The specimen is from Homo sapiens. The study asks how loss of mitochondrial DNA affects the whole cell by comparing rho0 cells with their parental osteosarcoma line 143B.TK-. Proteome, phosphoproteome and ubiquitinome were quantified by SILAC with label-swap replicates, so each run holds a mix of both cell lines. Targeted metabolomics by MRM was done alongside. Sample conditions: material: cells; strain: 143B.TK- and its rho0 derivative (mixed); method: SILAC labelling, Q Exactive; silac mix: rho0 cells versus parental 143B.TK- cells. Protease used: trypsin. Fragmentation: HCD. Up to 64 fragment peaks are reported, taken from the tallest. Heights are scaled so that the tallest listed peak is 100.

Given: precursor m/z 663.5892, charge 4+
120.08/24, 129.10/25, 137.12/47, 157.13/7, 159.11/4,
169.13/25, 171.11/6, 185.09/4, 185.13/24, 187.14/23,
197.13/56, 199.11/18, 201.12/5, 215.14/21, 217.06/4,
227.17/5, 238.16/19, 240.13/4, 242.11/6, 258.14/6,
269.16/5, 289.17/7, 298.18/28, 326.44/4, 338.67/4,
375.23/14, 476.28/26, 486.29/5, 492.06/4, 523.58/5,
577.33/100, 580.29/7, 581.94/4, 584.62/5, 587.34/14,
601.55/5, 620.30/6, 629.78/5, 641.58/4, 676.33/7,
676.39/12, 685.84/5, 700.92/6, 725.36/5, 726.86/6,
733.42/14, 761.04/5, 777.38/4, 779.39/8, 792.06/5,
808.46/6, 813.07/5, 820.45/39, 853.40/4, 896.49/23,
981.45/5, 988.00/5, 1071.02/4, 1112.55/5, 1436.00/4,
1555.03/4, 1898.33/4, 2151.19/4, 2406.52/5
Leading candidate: LTTPTYGDLNHLVSATM[+15.9949]SGVTTSLR
How sure: 90%
PTMs: oxidation on M17
Theoretical neutral mass: 2650.3272 Da
Precursor mass error: +0.2 ppm
Source protein: Tubulin beta-6 chain (TUBB6, Q9BUF5)
Explained peaks: y5 (577.33), b2-H2O (197.13), y8 (820.45), b3-H2O (298.18), y4 (476.28), a2 (187.14), b2 (215.14), internal TP (199.11), y3 (375.23), y7 (733.42), y6 (676.39), y22+++ (779.39), y5++ (289.17), internal TP-CO (171.11), internal VSA (258.14), y23+++ (813.07), y19++ (988.00), internal VT (201.12), internal VSA-H2O (240.13)